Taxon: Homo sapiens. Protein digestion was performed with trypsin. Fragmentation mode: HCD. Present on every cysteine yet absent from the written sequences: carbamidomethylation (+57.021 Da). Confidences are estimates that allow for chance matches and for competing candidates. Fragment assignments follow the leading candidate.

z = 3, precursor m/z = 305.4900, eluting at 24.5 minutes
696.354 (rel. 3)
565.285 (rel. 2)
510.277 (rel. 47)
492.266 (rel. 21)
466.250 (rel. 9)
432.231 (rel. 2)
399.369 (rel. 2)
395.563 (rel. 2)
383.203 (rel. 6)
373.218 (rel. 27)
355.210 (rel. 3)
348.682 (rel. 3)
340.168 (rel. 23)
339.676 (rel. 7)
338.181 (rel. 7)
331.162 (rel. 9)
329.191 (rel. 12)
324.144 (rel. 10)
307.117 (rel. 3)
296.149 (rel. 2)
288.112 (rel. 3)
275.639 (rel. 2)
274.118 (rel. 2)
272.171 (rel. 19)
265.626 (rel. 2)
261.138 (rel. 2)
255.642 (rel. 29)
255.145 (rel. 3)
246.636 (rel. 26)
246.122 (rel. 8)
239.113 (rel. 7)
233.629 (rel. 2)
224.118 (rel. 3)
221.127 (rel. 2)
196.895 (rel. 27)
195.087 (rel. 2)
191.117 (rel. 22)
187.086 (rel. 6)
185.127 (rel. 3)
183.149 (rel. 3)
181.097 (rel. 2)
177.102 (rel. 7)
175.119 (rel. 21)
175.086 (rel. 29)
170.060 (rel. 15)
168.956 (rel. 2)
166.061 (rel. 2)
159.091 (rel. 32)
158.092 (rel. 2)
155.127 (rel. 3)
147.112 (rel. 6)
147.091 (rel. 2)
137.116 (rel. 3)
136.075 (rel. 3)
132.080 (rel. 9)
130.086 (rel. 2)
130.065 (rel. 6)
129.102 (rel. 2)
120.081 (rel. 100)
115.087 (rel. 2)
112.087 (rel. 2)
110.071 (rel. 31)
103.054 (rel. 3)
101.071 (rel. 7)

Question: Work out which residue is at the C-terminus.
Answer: Arginine, R.

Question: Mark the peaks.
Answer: {"y1": 175.12, "y2": 272.17, "y3": 373.22, "y4": 510.28, "y4 2+": 255.64, "y5": 696.35, "y5 2+": 348.68, "y1-NH3": 158.09, "y2-NH3": 255.15, "y3-H2O": 355.21, "y4-H2O": 492.27, "y4-H2O 2+": 246.64, "y5-H2O 2+": 339.68, "y5-NH3 2+": 340.17, "a2": 191.12, "int(HT)": 239.11, "int(WH-CO)": 296.15, "int(WH)": 324.14, "imm H": 110.07, "imm R-NH3": 112.09, "imm F": 120.08, "imm W": 159.09}

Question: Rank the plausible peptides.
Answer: AFWHTPR
Match probability: 0.90

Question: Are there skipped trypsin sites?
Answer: No missed cleavages.